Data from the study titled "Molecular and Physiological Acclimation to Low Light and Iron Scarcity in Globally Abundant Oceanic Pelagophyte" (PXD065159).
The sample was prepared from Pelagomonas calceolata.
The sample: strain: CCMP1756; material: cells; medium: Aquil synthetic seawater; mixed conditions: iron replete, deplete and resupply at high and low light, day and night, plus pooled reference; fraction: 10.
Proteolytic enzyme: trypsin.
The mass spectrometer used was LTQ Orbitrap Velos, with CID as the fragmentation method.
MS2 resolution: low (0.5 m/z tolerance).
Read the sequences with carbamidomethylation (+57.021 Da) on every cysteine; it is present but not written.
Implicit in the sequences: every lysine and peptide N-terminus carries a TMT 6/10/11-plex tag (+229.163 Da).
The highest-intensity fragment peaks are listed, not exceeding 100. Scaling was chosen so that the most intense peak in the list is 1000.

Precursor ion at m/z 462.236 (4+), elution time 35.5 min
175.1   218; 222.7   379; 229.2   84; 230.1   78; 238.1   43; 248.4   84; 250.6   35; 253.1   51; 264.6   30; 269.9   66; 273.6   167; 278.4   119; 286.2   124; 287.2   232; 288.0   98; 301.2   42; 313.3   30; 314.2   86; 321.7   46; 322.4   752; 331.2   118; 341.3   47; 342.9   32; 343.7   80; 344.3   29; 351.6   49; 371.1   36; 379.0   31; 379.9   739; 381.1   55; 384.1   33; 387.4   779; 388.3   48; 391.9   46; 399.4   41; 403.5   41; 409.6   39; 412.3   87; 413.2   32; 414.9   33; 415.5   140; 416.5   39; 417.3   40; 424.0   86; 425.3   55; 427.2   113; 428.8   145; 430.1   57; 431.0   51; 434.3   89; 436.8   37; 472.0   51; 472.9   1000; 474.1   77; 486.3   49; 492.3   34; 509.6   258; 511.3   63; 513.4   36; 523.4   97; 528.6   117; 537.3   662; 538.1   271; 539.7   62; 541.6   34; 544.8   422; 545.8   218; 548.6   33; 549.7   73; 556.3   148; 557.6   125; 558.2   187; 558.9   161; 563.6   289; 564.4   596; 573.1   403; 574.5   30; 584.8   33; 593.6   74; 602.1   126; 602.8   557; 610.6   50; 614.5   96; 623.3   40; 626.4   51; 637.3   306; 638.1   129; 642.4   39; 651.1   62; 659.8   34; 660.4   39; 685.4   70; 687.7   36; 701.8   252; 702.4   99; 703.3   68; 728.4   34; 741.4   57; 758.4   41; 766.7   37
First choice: ARADDADEAEELRR (prob. 99%)
Modifications: only the fixed ones
Share of listed intensity explained: 58%
Bond coverage: 12 of 13
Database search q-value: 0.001
Taxon: Pelagomonas calceolata
Observed mass: 1844.915 Da
Peak identities:
- y1, 175.1
- y2, 331.2
- y3 2+, 222.7
- y4 2+, 287.2
- y5, 702.4
- y6 2+, 387.4
- y8 2+, 509.6
- y9 2+, 544.8
- y10 2+, 602.8
- b1, 301.2
- b2 2+, 229.2
- b4 2+, 322.4
- b5 2+, 379.9
- b6 2+, 415.5
- b7 2+, 472.9
- b8 2+, 537.3
- b10 2+, 637.3
- b11 2+, 701.8
- b13 3+, 558.2
- y2-NH3, 314.2
- y3-NH3, 427.2
- y4-NH3, 556.3
- b9 2+ or y4, 573.1